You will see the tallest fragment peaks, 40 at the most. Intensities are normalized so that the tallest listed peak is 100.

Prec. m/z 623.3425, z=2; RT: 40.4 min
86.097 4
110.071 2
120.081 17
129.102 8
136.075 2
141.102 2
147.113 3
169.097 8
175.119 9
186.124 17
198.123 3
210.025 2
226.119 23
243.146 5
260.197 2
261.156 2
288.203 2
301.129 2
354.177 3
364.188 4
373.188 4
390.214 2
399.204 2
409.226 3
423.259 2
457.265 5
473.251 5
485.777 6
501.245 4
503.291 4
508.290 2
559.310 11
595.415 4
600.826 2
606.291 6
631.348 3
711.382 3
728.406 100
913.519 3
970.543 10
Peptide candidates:
* GAFGK[Carbamidomethyl]PQGTVAR, probability 0.90
PTMs: carbamidomethylation on K5; Chemical formula: C54H88N18O16; Monoisotopic mass: 1244.6626 Da; Precursor error: +6.3 ppm; Share of listed intensity explained: 68%; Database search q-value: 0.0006
What each peak is:
120.081 → immonium F
175.119 → y1
198.123 → int PQ-CO
226.119 → int PQ
243.146 → int GK[Carbamidomethyl]
390.214 → int FGK[Carbamidomethyl]
457.265 → y8++
485.777 → y9++
501.245 → b5-NH3
503.291 → y5
559.310 → y10++
631.348 → y6
711.382 → y7-NH3
728.406 → y7
913.519 → y8
970.543 → y9

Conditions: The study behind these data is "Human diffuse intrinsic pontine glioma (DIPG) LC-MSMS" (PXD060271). The origin of the sample is Homo sapiens. The study examines how H3.3K27M oncohistones drive CREB5/ID1 expression to sustain stem-like states in diffuse intrinsic pontine glioma (DIPG) cells, and how CREB5 works with the chromatin remodeler BRG1. This dataset is an anti-Flag immunoprecipitation mass spectrometry experiment in DIPG cells, comparing a Flag-tagged bait with an empty vector control. Enzyme used for proteolysis: trypsin. Instrument: Q Exactive HF, HCD.